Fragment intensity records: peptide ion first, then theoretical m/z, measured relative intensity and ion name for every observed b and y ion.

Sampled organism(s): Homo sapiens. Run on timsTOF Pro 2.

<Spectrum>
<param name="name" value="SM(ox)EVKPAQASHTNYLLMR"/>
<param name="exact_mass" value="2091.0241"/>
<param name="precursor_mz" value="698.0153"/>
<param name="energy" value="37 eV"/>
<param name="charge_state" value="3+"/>
<m_z>235.075 364.117 419.243 463.186 524.274 591.782 688.333 695.391 699.328 702.856 751.383 780.859 809.434 815.430 864.964 887.429 893.943 910.482 929.486 958.466 1045.498 1047.540 1134.572 1404.705</m_z>
<I>100.0 46.4 71.3 69.6 73.4 66.9 23.5 48.1 42.0 51.2 82.6 44.4 29.3 70.7 38.9 60.7 48.8 38.6 52.2 24.6 12.3 35.8 22.2 20.8</I>
<assignment>"b2" "b3" "y3" "b4" "y8(2+)" "b11(2+)" "b6" "y5" "b13(2+)" "y12(2+)" "y13(2+)" "b14(2+)" "y6" "y14(2+)" "y15(2+)" "b8" "b16(2+)" "y7" "y16(2+)" "b9" "b10" "y8" "y9" "y12"</assignment>
</Spectrum>

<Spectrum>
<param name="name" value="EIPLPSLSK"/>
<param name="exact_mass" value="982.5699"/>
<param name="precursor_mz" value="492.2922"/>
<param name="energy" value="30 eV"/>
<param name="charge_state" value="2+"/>
<m_z>234.145 347.229 531.314 644.398 741.451</m_z>
<I>37.5 24.9 98.8 23.0 100.0</I>
<assignment>"y2" "y3" "y5" "y6" "y7"</assignment>
</Spectrum>

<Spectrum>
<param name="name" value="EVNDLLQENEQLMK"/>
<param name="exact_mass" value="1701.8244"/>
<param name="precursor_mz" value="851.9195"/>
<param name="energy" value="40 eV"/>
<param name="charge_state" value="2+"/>
<m_z>343.161 391.237 458.188 571.272 648.339 684.356 762.381 812.415 891.424 1019.483 1055.500 1132.567</m_z>
<I>75.1 68.2 81.5 78.3 100.0 94.3 38.8 59.9 43.3 52.2 61.1 51.0</I>
<assignment>"b3" "y3" "b4" "b5" "y5" "b6" "y6" "b7" "y7" "y8" "b9" "y9"</assignment>
</Spectrum>